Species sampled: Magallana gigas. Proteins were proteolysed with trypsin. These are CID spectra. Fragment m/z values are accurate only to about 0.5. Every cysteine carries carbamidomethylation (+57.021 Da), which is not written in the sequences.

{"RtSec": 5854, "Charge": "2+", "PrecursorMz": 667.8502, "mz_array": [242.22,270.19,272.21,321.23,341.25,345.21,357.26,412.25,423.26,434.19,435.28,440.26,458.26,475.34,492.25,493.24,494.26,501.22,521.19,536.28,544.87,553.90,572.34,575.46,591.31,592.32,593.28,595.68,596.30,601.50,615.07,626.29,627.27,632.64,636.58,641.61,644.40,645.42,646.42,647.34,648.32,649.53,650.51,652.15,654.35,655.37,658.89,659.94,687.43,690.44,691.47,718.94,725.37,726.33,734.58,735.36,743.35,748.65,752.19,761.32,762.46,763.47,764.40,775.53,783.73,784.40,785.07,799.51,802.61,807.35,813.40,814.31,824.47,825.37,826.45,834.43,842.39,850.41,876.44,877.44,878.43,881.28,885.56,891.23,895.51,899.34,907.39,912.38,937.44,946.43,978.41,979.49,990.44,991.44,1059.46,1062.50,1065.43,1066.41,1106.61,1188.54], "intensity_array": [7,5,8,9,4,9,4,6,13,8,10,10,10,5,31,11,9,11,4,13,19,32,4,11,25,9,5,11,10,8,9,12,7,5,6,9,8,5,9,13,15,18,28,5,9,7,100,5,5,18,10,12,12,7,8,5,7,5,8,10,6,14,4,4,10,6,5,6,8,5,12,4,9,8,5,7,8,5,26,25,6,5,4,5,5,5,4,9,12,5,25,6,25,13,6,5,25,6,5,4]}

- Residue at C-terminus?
  It is lysine (K).

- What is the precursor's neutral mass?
  The m/z less the proton mass (1.00728), all multiplied by 2, is 1333.686 Da.

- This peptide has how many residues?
  The peptide is 11 residues long.

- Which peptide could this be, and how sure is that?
  DLQTNVQLFEK
Estimated confidence: secure, 99%

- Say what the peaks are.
  658.89 [precursor-H2O(2+)] | 553.90 [y9(2+)] | 978.41 [y8] | 763.47 [y6] | 647.34 [y5-NH3] | 423.26 [y3] | 536.28 [y4] | 458.26 [b4] | 440.26 [b4-H2O] | 654.35 [b6-NH3] | 912.38 [b8] | 646.42 [y5-H2O] | 1059.46 [b9] | 979.49 [y8 13C] | 799.51 [b7] | 895.51 [b8-NH3] | 1106.61 [y9] | 357.26 [b3] | 572.34 [b5] | 1188.54 [b10] | 764.40 [y6 13C]

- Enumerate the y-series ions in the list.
  y3, y4, y6, y8 and y9.

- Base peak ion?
  The peak at m/z 658.89 is precursor-H2O(2+): the whole peptide after loss of water.